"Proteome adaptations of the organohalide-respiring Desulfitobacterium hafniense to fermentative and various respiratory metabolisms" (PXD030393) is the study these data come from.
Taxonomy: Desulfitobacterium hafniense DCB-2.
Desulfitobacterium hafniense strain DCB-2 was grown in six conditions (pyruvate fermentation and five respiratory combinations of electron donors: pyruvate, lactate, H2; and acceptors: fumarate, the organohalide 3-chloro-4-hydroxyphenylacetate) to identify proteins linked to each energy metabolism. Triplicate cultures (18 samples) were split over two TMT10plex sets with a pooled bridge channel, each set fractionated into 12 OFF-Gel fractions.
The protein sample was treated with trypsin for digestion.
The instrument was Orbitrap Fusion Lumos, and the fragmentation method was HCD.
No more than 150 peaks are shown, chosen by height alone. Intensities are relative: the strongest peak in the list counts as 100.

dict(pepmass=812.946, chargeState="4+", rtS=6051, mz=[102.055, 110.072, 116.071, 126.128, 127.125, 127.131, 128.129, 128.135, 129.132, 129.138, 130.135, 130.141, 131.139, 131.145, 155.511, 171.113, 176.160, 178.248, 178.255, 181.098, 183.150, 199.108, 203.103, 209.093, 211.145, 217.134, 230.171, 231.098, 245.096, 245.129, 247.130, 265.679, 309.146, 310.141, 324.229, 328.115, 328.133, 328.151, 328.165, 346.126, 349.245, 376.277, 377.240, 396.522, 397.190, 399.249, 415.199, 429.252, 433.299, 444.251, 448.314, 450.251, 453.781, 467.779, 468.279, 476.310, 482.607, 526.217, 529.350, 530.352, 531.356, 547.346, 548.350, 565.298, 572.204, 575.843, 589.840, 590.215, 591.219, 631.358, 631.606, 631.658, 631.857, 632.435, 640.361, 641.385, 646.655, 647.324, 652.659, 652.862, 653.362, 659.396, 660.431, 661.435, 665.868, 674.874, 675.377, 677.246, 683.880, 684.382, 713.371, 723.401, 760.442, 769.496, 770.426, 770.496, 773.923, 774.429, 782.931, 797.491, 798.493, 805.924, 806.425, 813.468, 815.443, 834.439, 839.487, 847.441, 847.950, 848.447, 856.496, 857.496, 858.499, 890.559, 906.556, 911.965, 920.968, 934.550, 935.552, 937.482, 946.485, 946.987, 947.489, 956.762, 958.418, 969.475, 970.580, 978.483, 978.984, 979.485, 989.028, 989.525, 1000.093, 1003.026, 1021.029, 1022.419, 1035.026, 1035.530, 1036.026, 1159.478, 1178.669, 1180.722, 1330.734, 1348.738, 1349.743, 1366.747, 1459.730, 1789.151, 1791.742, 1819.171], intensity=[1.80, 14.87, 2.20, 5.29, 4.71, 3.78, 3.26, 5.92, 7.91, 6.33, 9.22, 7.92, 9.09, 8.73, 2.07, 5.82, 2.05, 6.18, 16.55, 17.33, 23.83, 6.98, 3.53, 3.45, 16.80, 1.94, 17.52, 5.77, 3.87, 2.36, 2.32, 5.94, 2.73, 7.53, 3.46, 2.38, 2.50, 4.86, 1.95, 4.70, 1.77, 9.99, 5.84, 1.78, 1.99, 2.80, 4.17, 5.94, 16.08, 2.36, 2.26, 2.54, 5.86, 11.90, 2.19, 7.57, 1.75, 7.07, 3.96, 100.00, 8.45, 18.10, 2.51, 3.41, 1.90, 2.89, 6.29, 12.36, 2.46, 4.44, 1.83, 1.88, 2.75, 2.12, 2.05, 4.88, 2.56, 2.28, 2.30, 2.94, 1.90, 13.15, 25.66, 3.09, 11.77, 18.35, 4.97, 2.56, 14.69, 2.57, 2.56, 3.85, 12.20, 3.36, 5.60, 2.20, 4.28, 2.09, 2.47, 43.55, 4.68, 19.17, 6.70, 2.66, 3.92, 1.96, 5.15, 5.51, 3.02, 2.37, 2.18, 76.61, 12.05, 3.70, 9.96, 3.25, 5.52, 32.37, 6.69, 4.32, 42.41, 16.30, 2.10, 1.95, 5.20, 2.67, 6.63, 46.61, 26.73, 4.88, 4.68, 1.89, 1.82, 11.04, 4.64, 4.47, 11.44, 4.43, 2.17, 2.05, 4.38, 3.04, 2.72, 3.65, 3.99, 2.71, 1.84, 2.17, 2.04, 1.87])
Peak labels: 376.28: y(1) +K(tmt), 433.30: y(2) +G, 530.35: y(3) +P, 265.68: y(3) 2+, 659.40: y(4) +E, 760.44: y(5) +T, 857.50: y(6) +P, 429.25: y(6) 2+, 970.58: y(7) +L, 1180.72: y(9) +PL, 377.24: b(1) +(tmt)-F, 476.31: b(2) +V, 547.35: b(3) +A, 660.43: b(4) +I, 797.49: b(5) +H, 399.25: b(5) 2+, 934.55: b(6) +H, 467.78: b(6) 2+, 1178.67: b(8) +PF, 589.84: b(8) 2+, 640.36: b(9) 2+ +T, 1366.75: b(10) +S, 683.88: b(10) 2+, 805.92: b(12) 2+ +PM(ox), 920.97: b(14) 2+ +TE, 978.48: b(15) 2+ +D, 652.66: b(15) 3+, 1035.03: b(16) 2+ +L, 641.39: y(4)-H2O, 839.49: y(6)-H2O, 631.36: b(9)-H2O 2+, 1348.74: b(10)-H2O, 674.87: b(10)-H2O 2+, 723.40: b(11)-H2O 2+, 847.44: b(13)-H2O 2+, 911.97: b(14)-H2O 2+, 969.48: b(15)-H2O 2+, 349.25: a(1), 448.31: a(2), 632.44: a(4), 769.50: a(5), 906.56: a(6), 171.11: internal-VA, 181.10: internal-PT-H2O, 183.15: internal-LP-CO, 199.11: internal-PT, 203.10: internal-TE-CO, 211.15: internal-LP, 217.13: internal-PF-CO, 231.10: internal-TE, 245.10: internal-PM(ox), 245.13: internal-PF, 310.14: internal-PTE-H2O, 324.23: internal-LPL, 328.12: internal-TED-H2O, 328.15: internal-PTE, 346.13: internal-TED, 590.22: internal-PM(ox)TED, 102.06: imm. E, 110.07: imm. H, 230.17: tag ion, 126.13: reporter ion, 127.13: reporter ion, 127.13: reporter ion, 128.13: reporter ion, 128.14: reporter ion, 129.13: reporter ion, 129.14: reporter ion, 130.14: reporter ion, 130.14: reporter ion, 131.14: reporter ion, 131.15: reporter ion, 468.28: b(6) 2+ 13C, 531.36: y(3) 13C, 548.35: b(3) 13C, 591.22: internal-PM(ox)TED 13C, 631.86: b(9)-H2O 2+ 13C, 661.44: b(4) 13C, 675.38: b(10)-H2O 2+ 13C, 684.38: b(10) 2+ 13C, 770.50: a(5) 13C, 798.49: b(5) 13C, 806.43: b(12) 2+ 13C, 847.95: b(13)-H2O 2+ 13C, 848.45: b(13)-H2O 2+ 13C2, 858.50: y(6) 13C, 935.55: b(6) 13C, 978.98: b(15) 2+ 13C, 979.49: b(15) 2+ 13C2, 1035.53: b(16) 2+ 13C, 1036.03: b(16) 2+ 13C2, 1349.74: b(10)-H2O 13C
Peptide call: (tmt)-FVAIHHPFTSPM(ox)TEDLPLLPTEPGK(tmt) - 0.99
Formula: C145[13C]8H236N32[15N]2O41S
Matched intensity: 78%
Backbone bonds with an ion: 20 of 24
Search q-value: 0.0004
From protein: Aspartate--tRNA(Asp/Asn) ligase (aspS, B8FQR6)
Protein positions: 445-469
Precursor neutral mass: 3247.755 Da
Order not shown by the fragments: P7-F8, P11-M12, T13-E14, P17-L18